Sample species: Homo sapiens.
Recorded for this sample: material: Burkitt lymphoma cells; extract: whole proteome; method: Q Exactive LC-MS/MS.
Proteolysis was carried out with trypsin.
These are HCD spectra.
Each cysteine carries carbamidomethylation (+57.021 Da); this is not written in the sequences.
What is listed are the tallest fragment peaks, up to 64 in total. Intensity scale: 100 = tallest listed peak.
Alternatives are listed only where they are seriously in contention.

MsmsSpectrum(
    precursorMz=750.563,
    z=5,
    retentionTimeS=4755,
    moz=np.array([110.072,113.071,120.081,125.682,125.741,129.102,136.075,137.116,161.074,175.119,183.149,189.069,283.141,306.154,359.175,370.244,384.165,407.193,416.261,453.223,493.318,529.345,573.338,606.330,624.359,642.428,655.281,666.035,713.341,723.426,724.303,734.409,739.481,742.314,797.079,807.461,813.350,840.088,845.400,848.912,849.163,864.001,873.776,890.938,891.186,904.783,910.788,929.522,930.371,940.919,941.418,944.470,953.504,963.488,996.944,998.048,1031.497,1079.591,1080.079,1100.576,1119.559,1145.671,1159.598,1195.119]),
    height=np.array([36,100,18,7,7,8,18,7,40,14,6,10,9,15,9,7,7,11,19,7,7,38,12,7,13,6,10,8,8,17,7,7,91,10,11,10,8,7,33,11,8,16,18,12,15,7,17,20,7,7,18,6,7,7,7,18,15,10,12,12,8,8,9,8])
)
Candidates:
- GMPAHFSDSAQTEACYHMLSRPQPPPDPLLLQR as its M+1 isotope (90%)
PTMs: only the fixed ones | Elemental formula: C163H251N47O49S3 | Calculated mass: 3746.7756 Da | Matched intensity: 52% | Protein: Fermitin family homolog 3 (FERMT3, Q86UX7) | Organism: Homo sapiens | Precursor neutral mass: 3747.779 Da (M+1 peak) | Order not shown by the fragments: G1-M2, P3-S9, A10-Q11, S20-Q23, P24-D27, L31-Q32
Interpreted peaks: 175.119: y1 | 416.261: y3 | 529.345: y4 | 642.428: y5 | 739.481: y6 | 370.244: y6(2+) | 1145.671: y10 | 573.338: y10(2+) | 807.461: y14(2+) | 864.001: y15(2+) | 929.522: y16(2+) | 998.048: y17(2+) | 1079.591: y18(2+) | 1159.598: y19(2+) | 1195.119: y20(2+) | 797.079: y20(3+) | 840.088: y21(3+) | 873.776: y22(3+) | 189.069: b2 | 930.371: b9 | 161.074: a2 | 306.154: internal PAH | 407.193: internal PPPD | 453.223: internal PAHF | 655.281: internal PAHFSD | 110.072: imm(H) | 120.081: imm(F) | 136.075: imm(Y)